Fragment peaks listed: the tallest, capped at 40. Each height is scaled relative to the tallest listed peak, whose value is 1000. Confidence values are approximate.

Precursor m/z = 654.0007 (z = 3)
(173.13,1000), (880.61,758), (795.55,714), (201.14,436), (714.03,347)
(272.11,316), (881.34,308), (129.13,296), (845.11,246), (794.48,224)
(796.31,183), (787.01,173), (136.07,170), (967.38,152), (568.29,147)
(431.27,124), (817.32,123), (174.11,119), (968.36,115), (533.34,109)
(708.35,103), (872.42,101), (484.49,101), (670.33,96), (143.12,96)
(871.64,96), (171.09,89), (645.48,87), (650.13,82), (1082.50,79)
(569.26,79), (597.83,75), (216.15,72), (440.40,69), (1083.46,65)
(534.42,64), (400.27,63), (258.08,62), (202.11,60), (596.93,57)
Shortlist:
  TVAVYSEQDTGQIHRQK - very high
Mods: none; Bonds covered: 9 of 16; Protein's organism: Xenopus laevis; Observed mass: 1958.980 Da
Annotation: [(129.13, "y1-18 or y2-18^2"), (136.07, "Imm-Y"), (173.13, "a2"), (201.14, "b2"), (216.15, "y3^2"), (258.08, "y2-17"), (272.11, "b3"), (431.27, "y3"), (484.49, "y8^2"), (568.29, "y4"), (596.93, "y10-18^2"), (670.33, "y11^2"), (714.03, "y12^2"), (795.55, "y13^2"), (845.11, "y14^2"), (871.64, "y15-18^2"), (880.61, "y15^2"), (967.38, "y8"), (968.36, "y8+i"), (1082.50, "y9"), (1083.46, "y9+i")]

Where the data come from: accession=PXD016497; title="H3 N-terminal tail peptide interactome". Organism: Xenopus laevis. Proteins were cut into peptides with trypsin. Run on Orbitrap Fusion, fragmented with HCD. Expect fragment mass errors of up to 0.5 m/z.